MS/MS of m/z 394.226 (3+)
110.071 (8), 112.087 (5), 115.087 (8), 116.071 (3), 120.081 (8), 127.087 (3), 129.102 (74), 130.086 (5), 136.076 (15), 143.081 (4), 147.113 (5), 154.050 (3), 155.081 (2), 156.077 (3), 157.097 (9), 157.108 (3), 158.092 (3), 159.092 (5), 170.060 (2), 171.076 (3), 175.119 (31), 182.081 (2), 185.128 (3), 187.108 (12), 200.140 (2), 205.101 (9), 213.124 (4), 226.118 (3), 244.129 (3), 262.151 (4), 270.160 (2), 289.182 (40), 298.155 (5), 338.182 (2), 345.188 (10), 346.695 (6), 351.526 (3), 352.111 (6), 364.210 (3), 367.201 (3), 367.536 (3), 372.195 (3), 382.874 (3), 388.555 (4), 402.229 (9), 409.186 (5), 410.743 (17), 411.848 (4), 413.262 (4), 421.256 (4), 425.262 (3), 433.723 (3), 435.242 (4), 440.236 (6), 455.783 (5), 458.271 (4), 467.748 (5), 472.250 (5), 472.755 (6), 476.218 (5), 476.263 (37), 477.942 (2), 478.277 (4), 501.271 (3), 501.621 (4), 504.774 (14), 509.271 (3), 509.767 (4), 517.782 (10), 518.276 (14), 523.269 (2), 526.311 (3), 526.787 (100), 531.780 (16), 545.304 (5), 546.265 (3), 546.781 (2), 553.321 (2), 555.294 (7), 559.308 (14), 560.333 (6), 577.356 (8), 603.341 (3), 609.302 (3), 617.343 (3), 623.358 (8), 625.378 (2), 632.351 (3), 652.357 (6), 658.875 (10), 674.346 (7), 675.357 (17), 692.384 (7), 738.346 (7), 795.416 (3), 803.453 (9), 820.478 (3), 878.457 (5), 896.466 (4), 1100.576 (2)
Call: KTMKDFVRR
ID confidence: 99%
Modified residues: none
Elemental formula: C51H89N17O13S
Backbone bonds with an ion: 6 of 8
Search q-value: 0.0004
Taxon: Homo sapiens
Observed mass: 1179.656 Da
Order not fixed by the main ion series: F6-R8
Ions assigned: 112.087 (R-NH3 immonium), 120.081 (F immonium), 157.108 (y1-H2O+), 158.092 (y1-NH3+), 175.119 (y1+), 213.124 (b2-NH3+), 244.129 (int(KD)), 289.182 (y4++), 338.182 (y5-NH3++), 346.695 (y5++), 351.526 (y8+++), 402.229 (y6-NH3++), 410.743 (y6++), 413.262 (y3-NH3+), 467.748 (y7-NH3++), 476.218 (int(TMKD)), 476.263 (y7++), 517.782 (y8-H2O++), 518.276 (y8-NH3++), 526.787 (y8++), 560.333 (y4-NH3+), 577.356 (y4+), 675.357 (y5-NH3+), 692.384 (y5+), 803.453 (y6-NH3+), 820.478 (y6+)

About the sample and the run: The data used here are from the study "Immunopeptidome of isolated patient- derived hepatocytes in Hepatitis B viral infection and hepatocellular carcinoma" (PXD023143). This sample is of Homo sapiens origin. Recorded for this sample: extract: HLA-I bound peptides (immunoprecipitation). Was there a digestion step? No, the peptides were measured without protease treatment. Mass spectrometer: Orbitrap Fusion Lumos. Fragmentation method: HCD.